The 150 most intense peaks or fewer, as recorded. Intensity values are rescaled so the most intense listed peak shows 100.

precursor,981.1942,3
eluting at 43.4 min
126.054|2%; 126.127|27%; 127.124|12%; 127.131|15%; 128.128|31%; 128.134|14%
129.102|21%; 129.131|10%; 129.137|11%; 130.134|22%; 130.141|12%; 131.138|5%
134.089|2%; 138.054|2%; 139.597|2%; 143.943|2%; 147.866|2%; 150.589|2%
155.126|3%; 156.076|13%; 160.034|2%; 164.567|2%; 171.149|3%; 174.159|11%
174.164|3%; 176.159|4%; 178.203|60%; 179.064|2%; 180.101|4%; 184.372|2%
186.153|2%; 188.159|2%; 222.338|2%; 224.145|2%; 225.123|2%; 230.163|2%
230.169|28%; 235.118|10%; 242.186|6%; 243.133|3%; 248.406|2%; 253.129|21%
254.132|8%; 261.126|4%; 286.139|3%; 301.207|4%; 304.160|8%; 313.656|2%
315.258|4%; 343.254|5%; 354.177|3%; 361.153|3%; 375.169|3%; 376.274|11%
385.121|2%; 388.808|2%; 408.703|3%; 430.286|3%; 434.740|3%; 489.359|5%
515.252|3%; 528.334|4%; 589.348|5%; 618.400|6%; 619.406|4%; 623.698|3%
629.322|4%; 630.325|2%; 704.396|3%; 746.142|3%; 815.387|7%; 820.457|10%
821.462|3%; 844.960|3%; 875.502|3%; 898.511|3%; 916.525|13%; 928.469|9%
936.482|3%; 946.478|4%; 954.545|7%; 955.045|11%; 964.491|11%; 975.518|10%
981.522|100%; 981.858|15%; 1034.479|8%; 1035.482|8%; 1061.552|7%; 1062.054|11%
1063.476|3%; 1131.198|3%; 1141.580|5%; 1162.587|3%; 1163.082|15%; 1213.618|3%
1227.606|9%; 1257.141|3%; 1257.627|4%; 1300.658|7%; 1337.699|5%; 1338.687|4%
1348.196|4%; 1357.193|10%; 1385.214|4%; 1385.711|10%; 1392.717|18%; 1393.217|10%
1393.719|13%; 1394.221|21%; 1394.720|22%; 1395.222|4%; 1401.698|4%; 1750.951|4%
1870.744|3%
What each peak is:
reporter ion: 126.127
reporter ion: 127.124
reporter ion: 127.131
reporter ion: 128.128
reporter ion: 128.134
reporter ion: 129.131
reporter ion: 129.137
reporter ion: 130.134
reporter ion: 130.141
reporter ion: 131.138
whole tag: 230.169
a1: 315.258
b1: 343.254
y1: 376.274
b2: 430.286
y2: 489.359
y3: 618.400
y3+i: 619.406
y5: 820.457
y5+i: 821.462
y10²⁺: 954.545
y10²⁺+i: 955.045
precursor-NH3³⁺: 975.518
b8: 1034.479
b8+i: 1035.482
b13²⁺: 1061.552
b13²⁺+i: 1062.054
b15²⁺: 1162.587
Candidates, best first:
  (+229.16)-LSSGSEEDK(+229.16)K(+229.16)EEDSDEIK(+229.16) | probable
Modifications: a TMT 6/10/11-plex tag on the N-terminus, a TMT 6/10/11-plex tag on K9, a TMT 6/10/11-plex tag on K10 and a TMT 6/10/11-plex tag on K18 | Molecular formula: C113[13C]16H213N25[15N]4O47 | Theoretical neutral mass: 2940.5587 Da | Precursor error: +0.7 ppm | Share of listed intensity explained: 33% | Bonds covered: 7 of 17 | Measured neutral mass: 2940.561 Da | Order taken from the database: S3-D8, K9-D13, S14-D15

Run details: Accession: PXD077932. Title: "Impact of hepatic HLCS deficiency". Sample source (organism): Mus musculus. Sample conditions: run type: fraction series; material: liver; genotype: Hlcs floxed; time: 24 h fasted; tmt mix: eGFP-injected control and iCre-injected Hlcs liver knockout; fraction: 16. enzyme=trypsin. Note that the data were acquired on Orbitrap Fusion Lumos with HCD fragmentation.